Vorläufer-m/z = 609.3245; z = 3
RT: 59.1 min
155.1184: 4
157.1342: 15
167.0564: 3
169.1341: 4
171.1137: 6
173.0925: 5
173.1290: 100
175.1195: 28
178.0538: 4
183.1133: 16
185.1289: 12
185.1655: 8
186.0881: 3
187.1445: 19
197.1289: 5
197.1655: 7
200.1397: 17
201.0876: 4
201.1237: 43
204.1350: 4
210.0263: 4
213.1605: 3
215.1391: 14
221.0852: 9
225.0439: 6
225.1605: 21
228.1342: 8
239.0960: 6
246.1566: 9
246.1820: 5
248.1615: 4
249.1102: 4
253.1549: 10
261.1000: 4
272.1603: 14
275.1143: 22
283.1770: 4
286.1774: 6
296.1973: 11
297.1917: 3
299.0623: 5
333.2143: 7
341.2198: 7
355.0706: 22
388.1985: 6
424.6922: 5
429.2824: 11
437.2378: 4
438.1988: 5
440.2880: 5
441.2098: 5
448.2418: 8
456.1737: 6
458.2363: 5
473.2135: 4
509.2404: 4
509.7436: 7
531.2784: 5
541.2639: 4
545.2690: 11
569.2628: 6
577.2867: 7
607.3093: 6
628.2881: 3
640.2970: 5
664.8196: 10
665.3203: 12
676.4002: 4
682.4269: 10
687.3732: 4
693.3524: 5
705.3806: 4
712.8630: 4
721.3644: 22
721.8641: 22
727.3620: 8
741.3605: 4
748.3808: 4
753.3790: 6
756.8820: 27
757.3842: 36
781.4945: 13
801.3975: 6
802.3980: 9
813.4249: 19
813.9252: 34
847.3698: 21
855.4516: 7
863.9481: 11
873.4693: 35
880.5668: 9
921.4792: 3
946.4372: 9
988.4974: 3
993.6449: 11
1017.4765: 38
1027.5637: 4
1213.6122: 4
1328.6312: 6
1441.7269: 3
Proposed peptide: VTLALDKD(-h2o)DPAKEDSVK [0.70] or VTLALDKDD(-h2o)PAKEDSVK [0.05]
The fragments leave the site open.
Identified fragments (top candidate):
a2: 173.13
b2-H2O: 183.11
b2: 201.12
y2: 246.18
int. TLA: 286.18
b3-H2O: 296.20
int. PAK: 297.19
y3: 333.21
y8(2+): 437.24
int. KD(-h2o)DP: 438.20
y4: 448.24
int. DKD(-h2o)D: 456.17
int. PAKED: 541.26
y5: 577.29
y11(2+): 607.31
y12(2+): 664.82
y12(2+) iso1: 665.32
y6-H2O: 687.37
y6: 705.38
y13(2+): 721.36
y13(2+) iso1: 721.86
y14(2+): 756.88
y14(2+) iso1: 757.38
y15(2+): 813.42
y15(2+) iso1: 813.93
y8-H2O: 855.45
y16(2+): 863.95
y8: 873.47
y9: 988.50
y11: 1213.61
y12: 1328.63
y13: 1441.73

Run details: Species sampled: Chlamydomonas reinhardtii. Digestion of the proteins employed trypsin. Instrument: Orbitrap Exploris 480.